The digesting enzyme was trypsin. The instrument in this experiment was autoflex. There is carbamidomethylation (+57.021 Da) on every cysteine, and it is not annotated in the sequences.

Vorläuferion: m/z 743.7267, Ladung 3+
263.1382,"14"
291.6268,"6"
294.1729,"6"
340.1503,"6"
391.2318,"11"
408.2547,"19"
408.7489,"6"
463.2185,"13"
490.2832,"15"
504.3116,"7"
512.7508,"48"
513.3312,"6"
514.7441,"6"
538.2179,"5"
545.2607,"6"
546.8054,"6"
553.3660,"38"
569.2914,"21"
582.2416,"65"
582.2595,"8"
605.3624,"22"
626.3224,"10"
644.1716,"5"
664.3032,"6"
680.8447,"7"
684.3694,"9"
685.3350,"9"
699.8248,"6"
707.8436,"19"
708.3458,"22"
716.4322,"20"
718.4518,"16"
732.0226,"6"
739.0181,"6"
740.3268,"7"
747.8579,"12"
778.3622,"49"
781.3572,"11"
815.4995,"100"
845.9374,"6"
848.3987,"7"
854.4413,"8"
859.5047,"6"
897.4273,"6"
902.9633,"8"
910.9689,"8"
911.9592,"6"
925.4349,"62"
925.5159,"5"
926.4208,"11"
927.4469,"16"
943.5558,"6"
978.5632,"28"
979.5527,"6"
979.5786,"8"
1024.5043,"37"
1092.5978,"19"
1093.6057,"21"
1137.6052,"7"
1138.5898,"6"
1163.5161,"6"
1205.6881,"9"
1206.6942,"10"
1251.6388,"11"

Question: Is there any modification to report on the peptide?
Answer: No, there is none to report.

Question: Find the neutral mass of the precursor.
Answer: The calculation (m/z − 1.00728) × 3 returns 2228.158 Da.

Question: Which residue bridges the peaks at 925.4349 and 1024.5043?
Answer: A residue mass of 99.0684, that of valine (V), matches the observed gap of 99.0694.

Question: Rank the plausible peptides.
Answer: HCGNIPVFVINYPLTLKPF
Conf.: confident

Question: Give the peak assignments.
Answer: y(2)+ 263.14; b(5)++ 291.63; b(6)++ 340.15; y(3)+ 391.23; y(7)++ 408.25; b(8)++ 463.22; y(4)+ 504.31; b(9)++ 512.75; y(9)++ 546.81; PLTLK internal 553.37; b(10)++ 569.29; b(5)+ 582.24; y(5)+ 605.36; b(11)++ 626.32; b(12)++ 707.84; b(12)++ M+1 708.35; y(6)+ 718.45; b(13)-NH3++ 747.86; b(7)+ 778.36; y(7)+ 815.50; b(15)-H2O++ 854.44; b(16)-H2O++ 910.97; b(8)+ 925.43; y(8)+ 978.56; b(9)+ 1024.50; y(9)+ 1092.60; y(9)+ M+1 1093.61; b(10)+ 1137.61; y(10)+ 1205.69; y(10)+ M+1 1206.69; b(11)+ 1251.64

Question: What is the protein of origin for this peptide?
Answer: Asparaginyl-tRNA synthetase (NARS2, Q96I59), residues 358 to 376.